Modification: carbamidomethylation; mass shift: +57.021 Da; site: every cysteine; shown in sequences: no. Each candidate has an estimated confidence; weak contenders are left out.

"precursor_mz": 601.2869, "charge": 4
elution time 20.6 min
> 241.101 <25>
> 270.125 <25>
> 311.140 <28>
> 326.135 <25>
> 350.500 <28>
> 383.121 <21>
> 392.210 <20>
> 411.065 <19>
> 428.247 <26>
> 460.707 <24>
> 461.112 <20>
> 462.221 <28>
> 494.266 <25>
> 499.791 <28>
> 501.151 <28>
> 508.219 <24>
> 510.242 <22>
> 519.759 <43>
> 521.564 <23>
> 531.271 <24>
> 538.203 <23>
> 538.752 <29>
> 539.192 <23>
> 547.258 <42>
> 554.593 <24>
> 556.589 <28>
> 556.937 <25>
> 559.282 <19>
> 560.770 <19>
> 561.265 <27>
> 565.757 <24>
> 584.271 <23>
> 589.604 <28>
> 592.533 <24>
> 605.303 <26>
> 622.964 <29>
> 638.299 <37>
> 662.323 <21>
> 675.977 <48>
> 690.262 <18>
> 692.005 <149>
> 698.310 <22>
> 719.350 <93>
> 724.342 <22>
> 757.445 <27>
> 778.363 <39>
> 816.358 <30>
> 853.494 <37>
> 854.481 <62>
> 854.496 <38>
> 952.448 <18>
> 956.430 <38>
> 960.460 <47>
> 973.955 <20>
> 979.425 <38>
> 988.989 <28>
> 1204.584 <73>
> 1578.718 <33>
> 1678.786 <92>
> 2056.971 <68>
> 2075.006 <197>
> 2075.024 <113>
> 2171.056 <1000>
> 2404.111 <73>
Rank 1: CAPPGNKPETSEENACRPFLK
Confidence: 60%
Runners-up: anything else (prob. 40%)
Observed mass: 2401.118 Da
What each peak is: 2171.06 -> y19, 692.01 -> y18^3, 2056.97 -> y18-17, 960.46 -> y16^2, 988.99 -> y17^2, 561.27 -> b11-18^2, 559.28 -> y9-17^2

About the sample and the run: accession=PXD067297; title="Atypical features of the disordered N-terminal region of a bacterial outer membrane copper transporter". The sample was taken from Caulobacter vibrioides NA1000. Recorded for this sample: strain: NA1000; medium: PYE. The proteins were cleaved with trypsin. The instrument used was timsTOF Pro.